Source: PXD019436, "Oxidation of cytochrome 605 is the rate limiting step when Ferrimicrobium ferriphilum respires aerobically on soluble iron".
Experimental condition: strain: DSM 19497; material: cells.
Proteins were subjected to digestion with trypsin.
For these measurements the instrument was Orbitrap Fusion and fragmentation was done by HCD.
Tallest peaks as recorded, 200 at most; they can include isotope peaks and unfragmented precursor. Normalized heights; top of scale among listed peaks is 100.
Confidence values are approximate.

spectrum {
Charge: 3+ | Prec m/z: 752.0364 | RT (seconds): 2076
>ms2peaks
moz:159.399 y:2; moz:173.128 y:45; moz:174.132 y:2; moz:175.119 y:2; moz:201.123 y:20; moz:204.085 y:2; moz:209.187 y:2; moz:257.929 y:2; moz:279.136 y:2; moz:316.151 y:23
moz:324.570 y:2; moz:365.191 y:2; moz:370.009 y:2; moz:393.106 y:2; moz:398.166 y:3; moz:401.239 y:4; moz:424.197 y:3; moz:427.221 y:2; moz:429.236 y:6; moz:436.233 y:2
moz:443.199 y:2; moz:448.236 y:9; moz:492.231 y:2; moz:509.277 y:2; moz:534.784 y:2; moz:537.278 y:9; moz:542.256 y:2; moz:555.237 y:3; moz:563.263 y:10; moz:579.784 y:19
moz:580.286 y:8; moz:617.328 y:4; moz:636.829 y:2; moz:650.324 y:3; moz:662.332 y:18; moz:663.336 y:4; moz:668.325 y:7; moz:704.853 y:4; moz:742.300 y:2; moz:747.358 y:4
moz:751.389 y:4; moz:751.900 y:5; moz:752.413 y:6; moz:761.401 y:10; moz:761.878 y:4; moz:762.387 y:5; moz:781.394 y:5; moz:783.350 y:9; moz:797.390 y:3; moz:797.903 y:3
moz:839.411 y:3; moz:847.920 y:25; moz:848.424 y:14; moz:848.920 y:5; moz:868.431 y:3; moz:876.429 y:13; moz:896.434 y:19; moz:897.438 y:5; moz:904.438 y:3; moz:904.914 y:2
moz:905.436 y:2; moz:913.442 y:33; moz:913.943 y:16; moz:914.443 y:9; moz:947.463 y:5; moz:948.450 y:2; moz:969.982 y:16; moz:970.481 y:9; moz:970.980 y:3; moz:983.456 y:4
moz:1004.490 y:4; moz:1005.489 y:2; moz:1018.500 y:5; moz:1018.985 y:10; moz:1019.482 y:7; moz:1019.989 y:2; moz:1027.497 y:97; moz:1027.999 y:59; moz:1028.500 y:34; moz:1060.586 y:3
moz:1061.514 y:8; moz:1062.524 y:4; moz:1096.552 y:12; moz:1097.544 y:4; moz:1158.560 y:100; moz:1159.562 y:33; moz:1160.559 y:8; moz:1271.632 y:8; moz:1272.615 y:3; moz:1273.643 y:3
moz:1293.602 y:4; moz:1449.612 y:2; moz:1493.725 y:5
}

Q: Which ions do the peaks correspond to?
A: 173.13 a2 | 174.13 a2 M+1 | 175.12 y1 | 201.12 b2 | 316.15 b3 | 365.19 int(NHL) | 398.17 int(PGGAD) | 401.24 a4 | 424.20 int(TANH) | 429.24 b4 | 436.23 int(ANHL) | 448.24 y3 | 492.23 b9++ | 563.26 y4 | 579.78 y11++ | 580.29 y11++ M+1 | 662.33 y5 | 663.34 y5 M+1 | 704.85 y13++ | 747.36 b15++ | 761.40 y6 | 761.88 y14++ | 762.39 y14++ M+1 | 797.39 y15++ | 839.41 y16-NH3++ | 847.92 y16++ | 848.42 y16++ M+1 | 848.92 y16++ M+2 | 876.43 y7 | 904.44 y17-H2O++ | 904.91 y17-NH3++ | 913.44 y17++ | 913.94 y17++ M+1 | 914.44 y17++ M+2 | 947.46 y8 | 969.98 y18++ | 970.48 y18++ M+1 | 970.98 y18++ M+2 | 983.46 b9 | 1004.49 y9 | 1005.49 y9 M+1 | 1018.50 y19-H2O++ | 1018.99 y19-NH3++ | 1019.48 y19-NH3++ M+1 | 1019.99 y19-NH3++ M+2 | 1027.50 y19++ | 1028.00 y19++ M+1 | 1028.50 y19++ M+2 | 1061.51 y10 | 1062.52 y10 M+1 | 1096.55 b10 | 1158.56 y11 | 1159.56 y11 M+1 | 1160.56 y11 M+2 | 1271.63 y12 | 1493.73 b15

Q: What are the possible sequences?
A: TVDLMTANHLPGGADVVDLC[+57.0215]R (99%)